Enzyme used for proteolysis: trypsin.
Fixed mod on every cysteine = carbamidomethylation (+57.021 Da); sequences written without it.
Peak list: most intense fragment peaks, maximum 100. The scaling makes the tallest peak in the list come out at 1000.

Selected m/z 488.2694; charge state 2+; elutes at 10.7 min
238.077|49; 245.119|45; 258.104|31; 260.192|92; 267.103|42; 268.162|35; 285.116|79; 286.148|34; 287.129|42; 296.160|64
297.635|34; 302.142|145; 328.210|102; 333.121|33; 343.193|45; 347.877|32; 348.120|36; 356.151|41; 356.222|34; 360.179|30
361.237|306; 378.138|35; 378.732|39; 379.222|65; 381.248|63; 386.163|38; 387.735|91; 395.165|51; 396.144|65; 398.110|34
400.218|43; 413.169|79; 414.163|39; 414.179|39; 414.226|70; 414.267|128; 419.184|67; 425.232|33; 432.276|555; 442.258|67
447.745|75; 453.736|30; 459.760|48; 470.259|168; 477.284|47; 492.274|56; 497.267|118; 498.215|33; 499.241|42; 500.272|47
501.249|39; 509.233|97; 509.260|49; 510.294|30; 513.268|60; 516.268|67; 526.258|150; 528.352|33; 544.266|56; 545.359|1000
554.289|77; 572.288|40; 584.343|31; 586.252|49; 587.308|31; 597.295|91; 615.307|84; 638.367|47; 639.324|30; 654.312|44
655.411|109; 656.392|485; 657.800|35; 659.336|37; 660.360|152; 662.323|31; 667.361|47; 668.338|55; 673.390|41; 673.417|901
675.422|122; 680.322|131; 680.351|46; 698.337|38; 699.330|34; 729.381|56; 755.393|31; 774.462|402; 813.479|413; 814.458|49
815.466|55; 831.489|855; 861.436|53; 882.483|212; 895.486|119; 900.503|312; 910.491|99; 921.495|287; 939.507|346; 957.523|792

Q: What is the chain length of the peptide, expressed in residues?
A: Length: 10 residues.

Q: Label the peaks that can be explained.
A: 260.19 y2 +IK; 361.24 y3 +T; 432.28 y4 +A; 545.36 y5 +L; 673.42 y6 +Q; 774.46 y7 +T; 387.74 y7++; 831.49 y8 +G; 459.76 y9++ +S; 544.27 b6; 615.31 b7 +A; 414.27 y4-H2O; 655.41 y6-H2O; 656.39 y6-NH3; 328.21 y6-H2O++; 378.73 y7-H2O++; 379.22 y7-NH3++; 813.48 y8-H2O; 814.46 y8-NH3; 900.50 y9-H2O; 285.12 b4-H2O; 413.17 b5-H2O; 526.26 b6-H2O; 597.30 b7-H2O; 698.34 b8-H2O; 516.27 a6; 587.31 a7; 287.13 internal-GTQ; 343.19 internal-TQL; 414.23 internal-TQLA

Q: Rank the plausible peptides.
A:
1. GSGTQLATIK - near certain